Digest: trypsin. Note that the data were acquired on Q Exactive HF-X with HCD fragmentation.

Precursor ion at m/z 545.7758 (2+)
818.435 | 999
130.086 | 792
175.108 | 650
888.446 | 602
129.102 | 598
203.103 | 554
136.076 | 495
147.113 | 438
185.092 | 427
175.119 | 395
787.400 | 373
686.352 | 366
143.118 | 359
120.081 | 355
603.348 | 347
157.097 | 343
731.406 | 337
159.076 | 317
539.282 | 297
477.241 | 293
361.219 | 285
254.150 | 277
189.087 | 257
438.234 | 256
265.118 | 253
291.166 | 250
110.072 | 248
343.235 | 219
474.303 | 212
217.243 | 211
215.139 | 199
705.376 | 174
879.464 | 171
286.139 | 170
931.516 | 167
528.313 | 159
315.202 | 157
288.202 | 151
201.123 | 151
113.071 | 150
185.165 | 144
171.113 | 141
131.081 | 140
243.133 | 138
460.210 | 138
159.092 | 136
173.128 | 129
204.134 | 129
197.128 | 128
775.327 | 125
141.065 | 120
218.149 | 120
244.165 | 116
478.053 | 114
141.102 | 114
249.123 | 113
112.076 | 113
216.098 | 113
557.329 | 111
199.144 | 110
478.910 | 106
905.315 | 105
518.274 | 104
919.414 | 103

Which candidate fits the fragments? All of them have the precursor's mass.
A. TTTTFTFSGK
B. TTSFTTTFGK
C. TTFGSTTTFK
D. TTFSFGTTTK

Answer: A
Counting the matched b and y ions gives 9 for A, 4 for B, 3 for C and 3 for D.

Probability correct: 99%
Matched peaks: 147.113 = y(1); 204.134 = y(2); 291.166 = y(3); 438.234 = y(4); 539.282 = y(5); 686.352 = y(6); 787.400 = y(7); 888.446 = y(8); 203.103 = b(2); 129.102 = y(1)-H2O; 130.086 = y(1)-NH3; 185.092 = b(2)-H2O; 286.139 = b(3)-H2O; 175.108 = a(2); 120.081 = F immonium